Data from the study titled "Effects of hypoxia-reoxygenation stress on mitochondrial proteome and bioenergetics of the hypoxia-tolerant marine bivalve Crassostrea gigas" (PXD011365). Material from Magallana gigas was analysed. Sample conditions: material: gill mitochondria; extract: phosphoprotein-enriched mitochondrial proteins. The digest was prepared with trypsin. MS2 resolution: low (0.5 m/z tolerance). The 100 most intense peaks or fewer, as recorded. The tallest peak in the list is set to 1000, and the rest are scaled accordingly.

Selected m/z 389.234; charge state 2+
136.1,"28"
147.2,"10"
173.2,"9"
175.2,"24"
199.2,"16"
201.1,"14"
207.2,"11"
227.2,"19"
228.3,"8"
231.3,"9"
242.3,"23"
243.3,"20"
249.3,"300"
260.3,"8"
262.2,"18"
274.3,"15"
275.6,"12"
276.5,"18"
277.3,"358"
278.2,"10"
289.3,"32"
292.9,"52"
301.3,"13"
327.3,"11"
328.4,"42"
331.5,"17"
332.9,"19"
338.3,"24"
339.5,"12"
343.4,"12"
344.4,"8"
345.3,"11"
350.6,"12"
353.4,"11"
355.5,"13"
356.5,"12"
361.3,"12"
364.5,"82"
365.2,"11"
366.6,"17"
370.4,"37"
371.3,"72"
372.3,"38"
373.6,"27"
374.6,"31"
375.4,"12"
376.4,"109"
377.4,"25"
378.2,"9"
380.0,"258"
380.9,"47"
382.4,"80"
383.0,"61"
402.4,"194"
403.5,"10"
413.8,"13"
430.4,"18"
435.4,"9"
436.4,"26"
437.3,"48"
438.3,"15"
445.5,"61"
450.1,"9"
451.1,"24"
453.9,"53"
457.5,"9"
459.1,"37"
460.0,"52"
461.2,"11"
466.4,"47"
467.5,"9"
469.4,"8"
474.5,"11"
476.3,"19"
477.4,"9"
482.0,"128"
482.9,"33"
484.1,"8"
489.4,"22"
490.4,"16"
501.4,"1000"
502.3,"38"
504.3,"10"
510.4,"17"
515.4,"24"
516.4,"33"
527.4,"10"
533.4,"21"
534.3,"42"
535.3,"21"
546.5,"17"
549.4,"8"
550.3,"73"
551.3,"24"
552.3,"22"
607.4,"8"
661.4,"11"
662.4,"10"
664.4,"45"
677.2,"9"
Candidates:
- LYVIGGR (prob. 30%)
- IYVLGGR (prob. 30%)
- LYVLGGR (prob. 30%)
I/L variants: identical fragment masses.
Precursor neutral mass: 776.453 Da
Fragment matches, assuming the first: 136.1 imm(Y), 175.2 y(1), 249.3 a(2), 277.3 b(2), 289.3 y(3), 376.4 b(3), 377.4 b(3) M+1, 380.0 precursor-H2O++, 402.4 y(4), 403.5 y(4) M+1, 489.4 b(4), 501.4 y(5), 502.3 y(5) M+1, 664.4 y(6)